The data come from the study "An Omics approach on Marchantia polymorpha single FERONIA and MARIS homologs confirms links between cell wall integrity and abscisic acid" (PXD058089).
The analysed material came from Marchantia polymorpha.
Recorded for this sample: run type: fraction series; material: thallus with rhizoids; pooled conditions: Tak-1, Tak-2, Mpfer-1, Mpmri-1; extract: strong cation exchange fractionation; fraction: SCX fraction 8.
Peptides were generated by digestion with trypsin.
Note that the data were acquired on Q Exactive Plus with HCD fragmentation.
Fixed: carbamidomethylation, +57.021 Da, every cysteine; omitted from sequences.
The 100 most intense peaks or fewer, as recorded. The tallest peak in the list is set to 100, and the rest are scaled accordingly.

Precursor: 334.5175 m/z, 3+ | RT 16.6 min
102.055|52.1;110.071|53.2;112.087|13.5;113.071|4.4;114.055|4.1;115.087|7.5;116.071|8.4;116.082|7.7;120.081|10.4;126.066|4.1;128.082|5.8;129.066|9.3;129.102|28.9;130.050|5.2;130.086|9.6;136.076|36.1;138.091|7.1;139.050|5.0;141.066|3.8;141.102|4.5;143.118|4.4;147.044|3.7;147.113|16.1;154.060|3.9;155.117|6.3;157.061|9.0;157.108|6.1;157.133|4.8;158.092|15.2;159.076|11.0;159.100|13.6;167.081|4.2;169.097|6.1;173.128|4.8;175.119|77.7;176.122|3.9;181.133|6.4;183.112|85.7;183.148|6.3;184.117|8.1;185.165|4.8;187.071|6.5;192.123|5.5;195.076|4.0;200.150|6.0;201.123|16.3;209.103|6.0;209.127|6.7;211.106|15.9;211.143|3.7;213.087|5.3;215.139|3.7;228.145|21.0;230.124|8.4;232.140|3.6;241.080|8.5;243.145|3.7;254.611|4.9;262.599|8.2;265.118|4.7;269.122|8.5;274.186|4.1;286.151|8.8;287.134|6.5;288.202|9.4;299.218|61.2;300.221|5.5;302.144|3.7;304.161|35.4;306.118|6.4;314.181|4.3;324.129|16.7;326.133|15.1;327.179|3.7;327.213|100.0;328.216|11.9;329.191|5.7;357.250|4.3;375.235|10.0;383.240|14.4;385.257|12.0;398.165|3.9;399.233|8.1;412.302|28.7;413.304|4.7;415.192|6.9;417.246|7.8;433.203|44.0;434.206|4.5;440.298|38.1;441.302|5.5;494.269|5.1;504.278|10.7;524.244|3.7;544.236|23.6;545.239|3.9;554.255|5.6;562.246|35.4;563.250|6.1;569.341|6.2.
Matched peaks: 175.12 y1 | 304.16 y2 | 433.20 y3 | 562.25 y4 | 228.15 b2 | 327.21 b3 | 440.30 b4 | 569.34 b5 | 157.11 y1-H2O | 158.09 y1-NH3 | 286.15 y2-H2O | 287.13 y2-NH3 | 415.19 y3-H2O | 544.24 y4-H2O | 200.15 a2 | 299.22 a3 | 412.30 a4 | 102.06 immonium E | 112.09 immonium R-NH3 | 176.12 y1 M+1 | 300.22 a3 M+1 | 328.22 b3 M+1 | 413.30 a4 M+1 | 434.21 y3 M+1 | 441.30 b4 M+1 | 545.24 y4-H2O M+1 | 563.25 y4 M+1
Candidate: RAVLEEER
Est. probability: 0.99
Mods: none; Calculated monoisotopic mass: 1000.5302 Da; Error: +0.5 ppm; Intensity explained: 48%; Cleavages seen: 6 of 7; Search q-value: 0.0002; Precursor neutral mass: 1000.531 Da; Stretches of unproven order: R1-A2